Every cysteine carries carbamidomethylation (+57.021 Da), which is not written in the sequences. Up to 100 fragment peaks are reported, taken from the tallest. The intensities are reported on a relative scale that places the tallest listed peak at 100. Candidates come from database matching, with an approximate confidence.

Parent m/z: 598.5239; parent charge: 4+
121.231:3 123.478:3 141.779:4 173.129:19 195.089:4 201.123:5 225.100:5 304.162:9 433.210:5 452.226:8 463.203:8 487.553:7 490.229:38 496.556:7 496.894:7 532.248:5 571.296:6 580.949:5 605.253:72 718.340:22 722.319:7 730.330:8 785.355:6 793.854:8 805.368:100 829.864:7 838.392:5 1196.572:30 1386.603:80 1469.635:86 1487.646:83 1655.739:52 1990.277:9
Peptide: HGPQHSMRPENDTVSLN[Deamidated]GEER
Probability: 90%
Molecular formula: C96H151N33O37S
Calculated mass: 2390.0669 Da
Backbone bonds with an ion: 9 of 20
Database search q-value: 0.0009
Neutral mass: 2390.066 Da
Order not shown by the fragments: H1-G2, P3-D12, E20-R21
Assigned peaks:
m/z 304.162: y2
m/z 433.210: y3
m/z 490.229: y4
m/z 605.253: y5
m/z 718.340: y6
m/z 805.368: y7
m/z 195.089: b2
m/z 1386.603: b12
m/z 1487.646: b13
m/z 496.556: b13+++
m/z 793.854: b14++
m/z 722.319: y13-NH3++
m/z 1469.635: b13-H2O
m/z 785.355: b14-NH3++
m/z 1655.739: b15-H2O
m/z 173.129: int(TV-CO)
m/z 201.123: int(TV)
m/z 225.100: int(HS)
m/z 496.894: b13+++ 13C

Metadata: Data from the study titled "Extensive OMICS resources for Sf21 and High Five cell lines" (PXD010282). Species in the dataset: Spodoptera frugiperda and Trichoplusia ni. Experimental condition: strain: High Five; material: cells; extract: tryptic peptides, high pH reversed-phase prefractionated; method: MaxQuant Andromeda peak list, HCD FTMS. Protease for the digest: trypsin. These are deconvoluted peaks, so an ion of higher charge, the precursor included, can appear at its 1+ m/z.